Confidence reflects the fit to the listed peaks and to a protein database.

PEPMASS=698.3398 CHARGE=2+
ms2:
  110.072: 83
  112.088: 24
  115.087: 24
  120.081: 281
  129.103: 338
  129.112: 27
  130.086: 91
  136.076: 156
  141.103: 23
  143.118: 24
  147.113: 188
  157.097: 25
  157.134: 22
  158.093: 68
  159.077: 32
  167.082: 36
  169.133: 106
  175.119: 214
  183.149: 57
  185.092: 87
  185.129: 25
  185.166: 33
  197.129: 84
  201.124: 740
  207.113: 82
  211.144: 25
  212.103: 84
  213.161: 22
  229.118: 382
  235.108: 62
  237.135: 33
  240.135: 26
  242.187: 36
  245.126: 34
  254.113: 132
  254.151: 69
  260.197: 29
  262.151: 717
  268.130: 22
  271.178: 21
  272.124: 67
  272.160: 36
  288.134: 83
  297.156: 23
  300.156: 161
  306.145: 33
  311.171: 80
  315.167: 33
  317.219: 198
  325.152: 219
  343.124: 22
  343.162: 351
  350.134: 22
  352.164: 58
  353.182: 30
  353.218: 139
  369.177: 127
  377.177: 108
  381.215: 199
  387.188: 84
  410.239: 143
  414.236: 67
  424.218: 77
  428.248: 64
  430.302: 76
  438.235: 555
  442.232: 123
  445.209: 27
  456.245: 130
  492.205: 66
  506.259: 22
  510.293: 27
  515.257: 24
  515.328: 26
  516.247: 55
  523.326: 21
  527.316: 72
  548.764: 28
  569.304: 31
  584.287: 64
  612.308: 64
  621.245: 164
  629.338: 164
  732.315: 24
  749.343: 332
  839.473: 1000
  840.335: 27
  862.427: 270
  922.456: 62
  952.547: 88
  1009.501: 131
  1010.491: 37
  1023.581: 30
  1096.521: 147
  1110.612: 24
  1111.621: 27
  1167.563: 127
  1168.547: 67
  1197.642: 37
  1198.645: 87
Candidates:
* DIASFIKEDDSR 0.99
Modified residues: none; Chemical formula: C59H94N16O23; Theoretical neutral mass: 1394.6678 Da; Precursor mass error: -2.0 ppm; Cleavages seen: 10 of 11; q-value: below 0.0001; Protein's organism: Neurospora crassa; Residues whose order the peaks leave open: D1-I2
Peak assignments: 112.088 R-NH3 immonium | 120.081 F immonium | 129.112 R immonium | 157.134 internal IA-CO | 158.093 y1-NH3 | 159.077 internal AS | 175.119 y1 | 185.129 internal IA | 201.124 a2 | 207.113 internal SF-CO | 229.118 b2 | 235.108 internal SF | 242.187 internal IK | 245.126 y2-NH3 | 262.151 y2 | 272.160 a3 | 288.134 internal ASF-H2O | 300.156 b3 | 306.145 internal ASF | 369.177 b4-H2O | 377.177 y3 | 387.188 b4 | 492.205 y4 | 516.247 b5-H2O | 548.764 y9++ | 584.287 y10++ | 621.245 y5 | 732.315 y6-NH3 | 749.343 y6 | 862.427 y7 | 1009.501 y8 | 1096.521 y9 | 1167.563 y10

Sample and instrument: The sample material stems from Neurospora crassa. Recorded for this sample: strain: FGSC 2489; genotype: wild type; medium: Vogel's salts, pre-grown on 2% sucrose; treatment: D-galacturonic acid + L-rhamnose; dose: 1 mM each; time: 2 minute. The peptides come from proteins digested with trypsin. Data were collected on Q Exactive.